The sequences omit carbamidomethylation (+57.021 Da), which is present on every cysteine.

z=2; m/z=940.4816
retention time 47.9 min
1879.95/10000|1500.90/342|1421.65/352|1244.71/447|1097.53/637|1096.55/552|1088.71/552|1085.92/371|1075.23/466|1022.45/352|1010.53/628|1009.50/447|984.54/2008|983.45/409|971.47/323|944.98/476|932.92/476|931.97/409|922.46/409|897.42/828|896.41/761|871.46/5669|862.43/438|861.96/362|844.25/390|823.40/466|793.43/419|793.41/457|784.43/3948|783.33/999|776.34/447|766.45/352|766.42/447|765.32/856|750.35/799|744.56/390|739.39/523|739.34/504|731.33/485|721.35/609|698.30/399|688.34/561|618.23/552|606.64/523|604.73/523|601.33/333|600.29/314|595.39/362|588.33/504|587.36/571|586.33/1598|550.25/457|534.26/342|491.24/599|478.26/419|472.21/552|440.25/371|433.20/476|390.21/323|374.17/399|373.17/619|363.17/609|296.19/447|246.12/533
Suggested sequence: SAGFTGDFILSPTPVTNR - 90%
Molecular formula: C84H130N22O27; Theoretical neutral mass: 1878.9476 Da; Mass error: +0.6 ppm; Matched intensity: 57%; Bond coverage: 8 of 17; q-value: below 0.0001; Observed mass: 1878.949 Da; Residues whose order the peaks leave open: S1-F4, T5-D7, P12-T13, P14-V15, T16-R18
Peak annotations: 363.17 = b4, 390.21 = y3, 586.33 = y5, 765.32 = b8-H2O, 766.42 = y7-H2O, 783.33 = b8, 784.43 = y7, 871.46 = y8, 896.41 = b9, 897.42 = b9 isotope, 931.97 = precursor-NH3++, 984.54 = y9, 1009.50 = b10, 1096.55 = b11, 1244.71 = y11, 1879.95 = precursor

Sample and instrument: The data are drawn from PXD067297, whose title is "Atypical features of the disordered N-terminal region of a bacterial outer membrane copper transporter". Organism: Caulobacter vibrioides NA1000. Experimental condition: strain: NA1000; medium: PYE. Cleaved with trypsin. Instrument: timsTOF Pro.